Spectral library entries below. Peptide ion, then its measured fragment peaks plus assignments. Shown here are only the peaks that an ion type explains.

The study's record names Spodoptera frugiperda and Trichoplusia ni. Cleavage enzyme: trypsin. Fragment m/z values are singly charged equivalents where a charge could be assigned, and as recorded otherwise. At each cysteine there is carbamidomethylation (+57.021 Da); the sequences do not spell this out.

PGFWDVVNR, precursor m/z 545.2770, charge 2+
<pre>
120.081 Th, 238 <imm F>
155.082 Th, 451 <b2>
175.119 Th, 87 <y1>
302.150 Th, 192 <b3>
388.231 Th, 72 <y3>
487.301 Th, 361 <y4>
602.322 Th, 378 <y5>
788.407 Th, 557 <y6>
935.478 Th, 326 <y7>
992.496 Th, 937 <y8>
1089.549 Th, 999 <parent>
</pre>
Confidence in the match: 0.99

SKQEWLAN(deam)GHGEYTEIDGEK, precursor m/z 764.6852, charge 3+
<pre>
129.103 Th, 999 <y1-H2O>
130.086 Th, 65 <y1-NH3>
147.113 Th, 198 <y1>
159.091 Th, 83 <imm W>
198.124 Th, 93 <b2-H2O>
216.135 Th, 337 <b2>
258.109 Th, 61 <int. QE>
326.184 Th, 75 <b3-H2O>
333.177 Th, 321 <y3>
344.193 Th, 197 <b3>
448.204 Th, 212 <y4>
561.290 Th, 60 <y5>
639.286 Th, 181 <y11^2>
725.313 Th, 101 <y13^2>
817.373 Th, 300 <y15^2>
954.435 Th, 100 <y8>
974.928 Th, 237 <y17^2>
1140.505 Th, 483 <y10>
1334.592 Th, 138 <y12>
1449.627 Th, 61 <y13>
1520.656 Th, 298 <y14>
1819.816 Th, 263 <y16>
2059.906 Th, 319 <y18-NH3>
</pre>
Confidence in the match: 0.98

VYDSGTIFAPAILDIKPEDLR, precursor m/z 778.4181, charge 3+
<pre>
120.081 Th, 58 <imm F>
136.076 Th, 282 <imm Y>
169.097 Th, 60 <int. AP>
175.119 Th, 53 <y1>
187.144 Th, 15 <int. TI-CO>
203.068 Th, 14 <int. DS>
215.139 Th, 16 <int. TI>
228.100 Th, 14 <int. SGT-H2O>
233.165 Th, 21 <int. IF-CO>
235.144 Th, 237 <a2>
240.134 Th, 14 <int. APA>
246.107 Th, 15 <int. SGT>
261.158 Th, 19 <int. IF>
263.138 Th, 69 <b2>
279.100 Th, 23 <int. YD>
282.182 Th, 49 <int. PAI>
288.204 Th, 279 <y2>
361.134 Th, 24 <int. DSGT>
366.129 Th, 16 <int. YDS>
378.168 Th, 59 <b3>
510.293 Th, 80 <int. PAILD>
629.323 Th, 180 <y5>
757.424 Th, 82 <y6>
799.461 Th, 45 <y14^2>
870.508 Th, 151 <y7>
985.540 Th, 210 <y8>
1098.616 Th, 272 <y9>
1211.702 Th, 90 <y10>
1282.728 Th, 23 <y11>
1379.789 Th, 999 <y12>
1450.831 Th, 178 <y13>
1597.906 Th, 118 <y14>
</pre>
Confidence in the match: 0.99

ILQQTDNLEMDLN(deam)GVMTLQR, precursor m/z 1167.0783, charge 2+
<pre>
175.119 Th, 96 <y1>
199.181 Th, 79 <a2>
227.176 Th, 67 <b2>
355.237 Th, 106 <b3>
648.345 Th, 97 <y5>
796.378 Th, 78 <b7-NH3>
804.443 Th, 999 <y7>
919.466 Th, 726 <y8>
1032.541 Th, 701 <y9>
1278.614 Th, 358 <y11>
1407.676 Th, 368 <y12>
1749.797 Th, 89 <y15>
</pre>
Confidence in the match: 0.99

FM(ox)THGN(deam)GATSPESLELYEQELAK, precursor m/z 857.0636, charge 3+
<pre>
120.081 Th, 24 <imm F>
129.102 Th, 66 <y1-H2O>
130.086 Th, 59 <y1-NH3>
136.075 Th, 82 <imm Y>
147.113 Th, 113 <y1>
185.092 Th, 31 <int. SP>
199.108 Th, 147 <int. PE-CO>
201.123 Th, 77 <y2-NH3>
215.139 Th, 26 <int. LE-CO>
218.150 Th, 147 <y2>
227.103 Th, 274 <int. PE>
243.134 Th, 109 <int. LE>
258.108 Th, 81 <b4-H2O^2>
293.114 Th, 50 <int. YE>
296.124 Th, 374 <int. SPE-H2O>
312.159 Th, 21 <int. ESL-H2O>
314.135 Th, 312 <int. SPE>
314.172 Th, 28 <int. ELA>
330.165 Th, 63 <int. ESL>
331.234 Th, 147 <y3>
369.141 Th, 86 <int. EQE-H2O>
371.192 Th, 56 <int. QEL>
387.152 Th, 77 <int. EQE>
401.166 Th, 23 <int. SPES>
421.172 Th, 51 <int. YEQ>
458.683 Th, 55 <b9-H2O^2>
460.279 Th, 145 <y4>
500.237 Th, 27 <int. EQEL>
502.204 Th, 62 <b10-H2O^2>
533.215 Th, 64 <b4>
550.217 Th, 92 <int. YEQE>
556.262 Th, 83 <int. PESLE>
571.306 Th, 29 <y5-NH3>
588.339 Th, 138 <y5>
669.346 Th, 48 <int. PESLEL>
699.362 Th, 47 <y6-H2O>
705.270 Th, 77 <b6>
715.305 Th, 28 <b14-H2O^2>
717.380 Th, 392 <y6>
762.289 Th, 23 <b7>
769.325 Th, 77 <b8-CH4SO>
805.336 Th, 28 <a8>
833.324 Th, 197 <b8>
870.380 Th, 28 <b9-CH4SO>
880.443 Th, 999 <y7>
916.357 Th, 218 <b9-H2O>
934.380 Th, 218 <b9>
957.409 Th, 111 <b10-CH4SO>
993.533 Th, 619 <y8>
1003.396 Th, 639 <b10-H2O>
1021.406 Th, 687 <b10>
1104.563 Th, 62 <y9-H2O>
1105.553 Th, 56 <y9-NH3>
1122.571 Th, 605 <y9>
1183.510 Th, 74 <b12-CH4SO>
1211.570 Th, 21 <y22^2>
1235.643 Th, 101 <y10>
1247.504 Th, 229 <b12>
1316.518 Th, 436 <b13-H2O>
1322.687 Th, 283 <y11>
1334.535 Th, 202 <b13>
1451.731 Th, 61 <y12>
1548.784 Th, 73 <y13>
1576.645 Th, 21 <b15>
</pre>
Confidence in the match: 0.95

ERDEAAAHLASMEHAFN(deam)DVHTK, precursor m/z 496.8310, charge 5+
<pre>
120.081 Th, 70 <imm F>
129.103 Th, 96 <y1-H2O>
130.086 Th, 24 <y1-NH3>
147.113 Th, 94 <y1>
193.114 Th, 95 <y3^2>
209.104 Th, 28 <int. AH>
233.643 Th, 19 <y4-H2O^2>
239.114 Th, 29 <int. HT>
242.648 Th, 213 <y4^2>
248.161 Th, 105 <y2>
334.141 Th, 19 <int. AFN(deam)>
367.208 Th, 57 <y3-H2O>
385.219 Th, 117 <y3>
484.287 Th, 54 <y4>
493.426 Th, 23 <parent-NH3^5>
530.220 Th, 55 <b4>
532.762 Th, 62 <b10^2>
535.258 Th, 66 <y9^2>
599.315 Th, 21 <y5>
601.261 Th, 62 <b5>
672.295 Th, 131 <b6>
697.324 Th, 19 <y6-NH3>
714.348 Th, 113 <y6>
715.336 Th, 102 <a7>
743.331 Th, 528 <b7>
774.841 Th, 23 <b14^2>
852.399 Th, 81 <a8>
861.409 Th, 80 <y7>
880.393 Th, 262 <b8>
896.401 Th, 999 <y16-NH3^2>
1133.535 Th, 106 <b11-H2O>
1151.549 Th, 152 <b11>
1411.632 Th, 304 <b13>
1416.628 Th, 106 <y12>
1548.695 Th, 163 <b14>
1996.848 Th, 292 <b18>
</pre>
Confidence in the match: 0.98